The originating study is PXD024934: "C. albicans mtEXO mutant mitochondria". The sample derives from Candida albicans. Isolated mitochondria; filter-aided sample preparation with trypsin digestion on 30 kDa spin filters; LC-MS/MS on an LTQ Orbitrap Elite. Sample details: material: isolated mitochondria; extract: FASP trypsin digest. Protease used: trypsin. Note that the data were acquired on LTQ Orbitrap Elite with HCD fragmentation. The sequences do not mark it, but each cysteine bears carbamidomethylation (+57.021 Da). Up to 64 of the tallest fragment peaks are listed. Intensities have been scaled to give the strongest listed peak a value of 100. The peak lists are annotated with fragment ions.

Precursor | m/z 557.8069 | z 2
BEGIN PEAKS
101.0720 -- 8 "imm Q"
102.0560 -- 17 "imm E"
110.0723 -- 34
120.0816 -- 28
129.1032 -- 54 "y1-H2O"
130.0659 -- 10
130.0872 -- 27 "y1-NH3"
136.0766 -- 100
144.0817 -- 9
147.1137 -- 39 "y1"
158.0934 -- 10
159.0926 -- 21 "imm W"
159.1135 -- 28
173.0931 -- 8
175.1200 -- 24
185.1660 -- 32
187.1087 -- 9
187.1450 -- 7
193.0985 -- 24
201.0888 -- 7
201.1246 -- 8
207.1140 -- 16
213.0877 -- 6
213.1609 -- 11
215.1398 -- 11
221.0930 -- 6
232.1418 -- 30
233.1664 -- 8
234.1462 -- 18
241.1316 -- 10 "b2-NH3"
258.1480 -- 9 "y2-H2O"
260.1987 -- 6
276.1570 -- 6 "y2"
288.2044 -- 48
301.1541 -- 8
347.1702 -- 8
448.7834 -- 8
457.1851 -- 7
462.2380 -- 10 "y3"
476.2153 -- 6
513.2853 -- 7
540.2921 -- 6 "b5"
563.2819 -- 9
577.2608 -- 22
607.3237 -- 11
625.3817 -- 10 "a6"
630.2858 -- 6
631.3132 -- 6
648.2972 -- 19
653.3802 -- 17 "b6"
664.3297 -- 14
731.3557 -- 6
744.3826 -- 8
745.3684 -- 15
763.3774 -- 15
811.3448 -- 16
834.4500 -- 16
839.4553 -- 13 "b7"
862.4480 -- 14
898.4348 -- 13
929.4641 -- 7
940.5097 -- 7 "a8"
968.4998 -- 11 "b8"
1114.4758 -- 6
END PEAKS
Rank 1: TRPQGIWEK
Chance of being right: 98%
Next best: none
Modified residues: none
Elemental formula: C50H79N15O14
Error: +5.5 ppm
Measured neutral mass: 1113.599 Da
Residues whose order the peaks leave open: T1-G5